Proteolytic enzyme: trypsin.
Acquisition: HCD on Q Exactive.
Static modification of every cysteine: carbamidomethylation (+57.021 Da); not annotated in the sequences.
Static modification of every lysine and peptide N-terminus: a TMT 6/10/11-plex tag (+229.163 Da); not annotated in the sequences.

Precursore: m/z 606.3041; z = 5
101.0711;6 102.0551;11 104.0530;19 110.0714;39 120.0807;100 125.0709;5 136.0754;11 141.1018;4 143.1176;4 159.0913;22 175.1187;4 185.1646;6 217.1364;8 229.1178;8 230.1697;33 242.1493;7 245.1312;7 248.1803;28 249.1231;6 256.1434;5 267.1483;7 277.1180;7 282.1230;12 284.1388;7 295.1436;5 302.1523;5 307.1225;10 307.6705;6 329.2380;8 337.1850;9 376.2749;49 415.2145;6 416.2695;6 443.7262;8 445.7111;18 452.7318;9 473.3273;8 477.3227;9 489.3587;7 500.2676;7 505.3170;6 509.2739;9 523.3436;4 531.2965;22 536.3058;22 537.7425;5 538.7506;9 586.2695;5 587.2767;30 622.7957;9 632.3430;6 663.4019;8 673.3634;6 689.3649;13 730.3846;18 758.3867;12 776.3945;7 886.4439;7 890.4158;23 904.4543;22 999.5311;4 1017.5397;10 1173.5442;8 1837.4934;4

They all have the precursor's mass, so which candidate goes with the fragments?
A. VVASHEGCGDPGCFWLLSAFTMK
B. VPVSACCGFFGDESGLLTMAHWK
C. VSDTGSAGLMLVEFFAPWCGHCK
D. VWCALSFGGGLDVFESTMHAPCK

VSDTGSAGLMLVEFFAPWCGHCK, choice C.

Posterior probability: 0.99
Annotation: 120.08: imm(F); 376.27: y1; 110.07: imm(H); 230.17: whole tag; 587.28: y7(2+); 890.42: y5; 536.31: y2; 531.30: b3; 904.45: b8; 159.09: imm(W); 104.05: imm(M); 730.38: y4; 445.71: y5(2+); 689.36: b5; 758.39: b6-H2O; 102.06: imm(E); 1017.54: b9; 538.75: y6(2+); 337.19: y3(2+); 622.80: y8(2+); 329.24: b1; 1173.54: y7; 217.14: internal LM-CO; 229.12: internal VE; 886.44: b8-H2O; 277.12: internal EF; 245.13: internal LM; 242.15: internal AGL; 267.15: internal FF-CO; 284.14: internal PW; 776.39: b6; 416.27: b2; 673.36: y3; 632.34: b4; 249.12: internal EF-CO; 256.14: internal PW-CO; 302.15: internal GLM; 295.14: internal FF; 999.53: b9-H2O